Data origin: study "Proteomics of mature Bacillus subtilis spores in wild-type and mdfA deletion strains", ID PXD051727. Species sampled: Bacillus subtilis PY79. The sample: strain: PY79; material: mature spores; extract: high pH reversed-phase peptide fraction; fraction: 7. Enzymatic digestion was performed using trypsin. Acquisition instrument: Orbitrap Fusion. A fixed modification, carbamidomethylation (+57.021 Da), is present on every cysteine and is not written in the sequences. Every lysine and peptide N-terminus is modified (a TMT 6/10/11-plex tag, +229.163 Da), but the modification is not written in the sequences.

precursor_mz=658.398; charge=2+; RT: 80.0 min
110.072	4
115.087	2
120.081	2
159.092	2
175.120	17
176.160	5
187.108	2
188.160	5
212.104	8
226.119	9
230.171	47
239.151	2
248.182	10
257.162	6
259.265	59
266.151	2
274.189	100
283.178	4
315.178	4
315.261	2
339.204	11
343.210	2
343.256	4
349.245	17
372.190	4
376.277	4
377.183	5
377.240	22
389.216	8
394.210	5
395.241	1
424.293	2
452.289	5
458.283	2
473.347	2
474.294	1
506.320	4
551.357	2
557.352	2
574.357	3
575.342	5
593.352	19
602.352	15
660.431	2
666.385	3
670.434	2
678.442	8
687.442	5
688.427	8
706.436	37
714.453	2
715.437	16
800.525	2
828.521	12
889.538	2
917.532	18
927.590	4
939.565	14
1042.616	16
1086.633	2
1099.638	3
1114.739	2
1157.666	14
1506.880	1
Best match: FPQLLVN[Deamidated]VR [very high, 99%]
Modified residues: deamidation on N7; Molecular formula: C59[13C]4H103N14[15N]O15; Calculated mass: 1314.7863 Da; Explained intensity: 56%; Source protein: Phosphoglucosamine mutase (glmM, O34824); Location: 369-377; Protein's organism: Bacillus subtilis; Measured neutral mass: 1314.781 Da; Residues the ladder does not order: none
Marked peaks:
120.081  immonium F
175.120  y_1
226.119  internal PQ
230.171  whole tag
257.162  y_2-NH3
274.189  y_2
339.204  internal PQL
349.245  a_1
372.190  y_3-NH3
377.240  b_1
389.216  y_3
452.289  internal PQLL
474.294  b_2
551.357  internal PQLLV
574.357  a_3
602.352  b_3
666.385  internal PQLLVN[Deamidated]
687.442  a_4
714.453  y_6
715.437  b_4
800.525  a_5
828.521  b_5
927.590  b_6
939.565  y_8
1042.616  b_7